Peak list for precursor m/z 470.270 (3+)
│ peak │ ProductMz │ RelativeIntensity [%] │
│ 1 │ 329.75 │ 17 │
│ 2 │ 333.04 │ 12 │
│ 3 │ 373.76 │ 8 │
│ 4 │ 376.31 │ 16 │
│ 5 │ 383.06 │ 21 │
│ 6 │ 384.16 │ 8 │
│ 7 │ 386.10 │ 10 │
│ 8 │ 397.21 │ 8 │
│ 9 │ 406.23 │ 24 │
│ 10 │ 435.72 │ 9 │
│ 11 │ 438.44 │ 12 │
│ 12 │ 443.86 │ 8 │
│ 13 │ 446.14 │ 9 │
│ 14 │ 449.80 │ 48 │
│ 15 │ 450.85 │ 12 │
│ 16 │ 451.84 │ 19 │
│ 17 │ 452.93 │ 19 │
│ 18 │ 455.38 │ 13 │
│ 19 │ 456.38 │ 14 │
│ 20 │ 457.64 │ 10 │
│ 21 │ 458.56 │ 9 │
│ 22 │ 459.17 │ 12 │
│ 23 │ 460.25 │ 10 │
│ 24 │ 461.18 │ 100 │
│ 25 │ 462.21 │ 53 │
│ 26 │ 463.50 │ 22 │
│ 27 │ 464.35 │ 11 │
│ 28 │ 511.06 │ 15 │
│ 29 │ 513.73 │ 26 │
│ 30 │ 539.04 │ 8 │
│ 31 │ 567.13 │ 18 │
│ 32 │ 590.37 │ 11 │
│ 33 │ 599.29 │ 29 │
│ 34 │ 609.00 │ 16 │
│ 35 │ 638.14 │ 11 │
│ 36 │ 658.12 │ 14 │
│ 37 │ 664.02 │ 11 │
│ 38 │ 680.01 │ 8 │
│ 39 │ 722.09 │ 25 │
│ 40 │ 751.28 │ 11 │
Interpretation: KIEAPVLFQGIGH
Estimated probability: 99%
PTMs: none
Explained intensity: 27%
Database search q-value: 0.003
Termini: one end was not made by the enzyme
Residues whose order the peaks leave open: K1-P5, G10-H13
Assigned peaks: [(449.80, "b8^2"), (513.73, "b9^2"), (383.06, "y4"), (329.75, "y6^2"), (376.31, "b7^2"), (511.06, "y5"), (658.12, "y6"), (638.14, "b6"), (751.28, "b7"), (386.10, "y7^2"), (435.72, "y8^2")]

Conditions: Cleaved with trypsin. The data were collected using CID fragmentation. Fragment masses are of low resolution, good to about 0.5 m/z.